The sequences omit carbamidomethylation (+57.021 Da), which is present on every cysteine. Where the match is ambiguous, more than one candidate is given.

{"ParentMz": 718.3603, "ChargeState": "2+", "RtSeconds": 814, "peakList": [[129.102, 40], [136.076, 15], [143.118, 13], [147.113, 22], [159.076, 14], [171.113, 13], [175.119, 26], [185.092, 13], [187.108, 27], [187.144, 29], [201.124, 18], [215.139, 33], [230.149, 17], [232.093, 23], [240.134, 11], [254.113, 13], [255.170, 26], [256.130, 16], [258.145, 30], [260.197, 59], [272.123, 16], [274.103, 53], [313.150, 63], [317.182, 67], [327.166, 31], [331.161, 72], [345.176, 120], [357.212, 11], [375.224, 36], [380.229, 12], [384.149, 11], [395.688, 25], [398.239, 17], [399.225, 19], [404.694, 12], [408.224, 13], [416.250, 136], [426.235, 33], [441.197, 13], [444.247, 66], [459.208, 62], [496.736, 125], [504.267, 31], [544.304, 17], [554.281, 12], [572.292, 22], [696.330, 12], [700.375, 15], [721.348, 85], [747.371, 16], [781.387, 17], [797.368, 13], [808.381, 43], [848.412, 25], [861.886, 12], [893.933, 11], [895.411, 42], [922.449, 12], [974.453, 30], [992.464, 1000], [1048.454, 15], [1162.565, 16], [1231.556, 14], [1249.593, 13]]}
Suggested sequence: VSSGIPSSPSSTSSR 90%
Modified residues: none
Theoretical neutral mass: 1434.6951 Da
Matched intensity: 71%
Bond coverage: 8 of 14
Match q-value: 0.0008
Protein match: Microtubule-actin cross-linking factor 1, isoforms 1/2/3/5 (MACF1, A0A2B4SNH0)
Location: 12276-12290
Measured neutral mass: 1434.706 Da
Stretches of unproven order: V1-S2, P9-S14
Peak assignments: y10 = 992.464, a5 = 416.250, y10++ = 496.736, internal SSGI = 345.176, y7 = 721.348, b4 = 331.161, b5 = 444.247, b4-H2O = 313.150, y8 = 808.381, y9 = 895.411, b5-H2O = 426.235, internal SGI = 258.145, y10-H2O = 974.453, b2 = 187.108, y1 = 175.119, y8-H2O++ = 395.688, internal SSG = 232.093, b3-H2O = 256.130, internal PSS = 272.123, y12 = 1162.565, internal GI-CO = 143.118, internal GI = 171.113, internal PSS-H2O = 254.113, internal PS = 185.092, y13 = 1249.593, y8++ = 404.694, internal SGI-H2O = 240.134

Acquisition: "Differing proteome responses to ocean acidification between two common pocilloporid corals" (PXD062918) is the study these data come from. Source organism: Stylophora pistillata. The sample: material: whole body tissue; treatment: seawater pCO2 ~940 ppm; time: 62 days; medium: seawater at 28 C; method: Q Exactive HF, label-free. Cleaved with trypsin. Fragmentation technique: HCD.